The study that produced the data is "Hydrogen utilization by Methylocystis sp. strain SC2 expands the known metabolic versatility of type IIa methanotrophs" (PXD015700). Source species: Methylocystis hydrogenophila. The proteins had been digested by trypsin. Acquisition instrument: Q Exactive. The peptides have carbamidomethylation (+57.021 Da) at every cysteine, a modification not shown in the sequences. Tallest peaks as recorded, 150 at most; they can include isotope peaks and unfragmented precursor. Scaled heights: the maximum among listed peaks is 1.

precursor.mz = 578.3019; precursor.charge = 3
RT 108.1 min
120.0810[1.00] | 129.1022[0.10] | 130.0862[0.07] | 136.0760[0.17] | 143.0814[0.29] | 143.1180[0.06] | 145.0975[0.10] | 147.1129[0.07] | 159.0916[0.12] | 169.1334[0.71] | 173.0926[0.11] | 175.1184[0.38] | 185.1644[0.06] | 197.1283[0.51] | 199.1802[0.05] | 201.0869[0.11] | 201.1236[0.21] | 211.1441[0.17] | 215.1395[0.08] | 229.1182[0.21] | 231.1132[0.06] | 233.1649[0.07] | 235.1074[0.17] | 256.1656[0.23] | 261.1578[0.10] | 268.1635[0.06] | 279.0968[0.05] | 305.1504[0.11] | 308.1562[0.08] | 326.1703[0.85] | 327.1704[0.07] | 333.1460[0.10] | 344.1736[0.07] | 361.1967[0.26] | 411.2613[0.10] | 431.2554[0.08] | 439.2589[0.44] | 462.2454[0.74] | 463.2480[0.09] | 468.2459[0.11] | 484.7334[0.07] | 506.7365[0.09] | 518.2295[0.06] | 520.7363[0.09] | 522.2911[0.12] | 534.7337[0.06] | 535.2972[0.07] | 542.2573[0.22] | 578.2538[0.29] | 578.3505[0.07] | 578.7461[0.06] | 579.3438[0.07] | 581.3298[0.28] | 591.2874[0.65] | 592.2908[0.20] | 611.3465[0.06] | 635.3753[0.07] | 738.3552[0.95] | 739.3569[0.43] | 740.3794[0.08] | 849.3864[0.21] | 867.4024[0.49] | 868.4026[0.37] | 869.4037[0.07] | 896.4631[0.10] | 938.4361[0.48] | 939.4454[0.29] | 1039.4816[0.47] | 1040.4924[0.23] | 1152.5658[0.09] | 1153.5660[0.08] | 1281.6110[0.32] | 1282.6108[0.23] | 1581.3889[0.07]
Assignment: AALPVEITAEFETWR
Confidence: 99%
Modified residues: none
Molecular formula: C80H121N19O24
Monoisotopic mass: 1731.8832 Da
Precursor mass error: +0.4 ppm
Bonds covered: 12 of 14
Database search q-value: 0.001
Source protein: SH3 domain-containing protein (EHO51_13885, A0A3G8M6U8)
Position in protein: 100-114
Precursor neutral mass: 1731.884 Da
What each peak is:
y1+ 175.1184
y2+ 361.1967
y3+ 462.2454
y4+ 591.2874
y5+ 738.3552
y6+ 867.4024
y7+ 938.4361
y8+ 1039.4816
y9+ 1152.5658
y10+ 1281.6110
b2+ 143.0814
b3+ 256.1656
b6+ 581.3298
y2-NH3+ 344.1736
y6-H2O+ 849.3864
internal TA-CO 145.0975
internal PV-CO 169.1334
internal TA 173.0926
internal PV 197.1283
internal AE 201.0869
internal VE-CO 201.1236
internal LP 211.1441
internal IT 215.1395
internal VE 229.1182
internal PVE 326.1703
immonium F 120.0810
immonium W 159.0916
internal PVE iso1 327.1704
y3+ iso1 463.2480
y4+ iso1 592.2908
y5+ iso1 739.3569
y6+ iso1 868.4026
y6+ iso2 869.4037
y7+ iso1 939.4454
y8+ iso1 1040.4924
y9+ iso1 1153.5660
y10+ iso1 1282.6108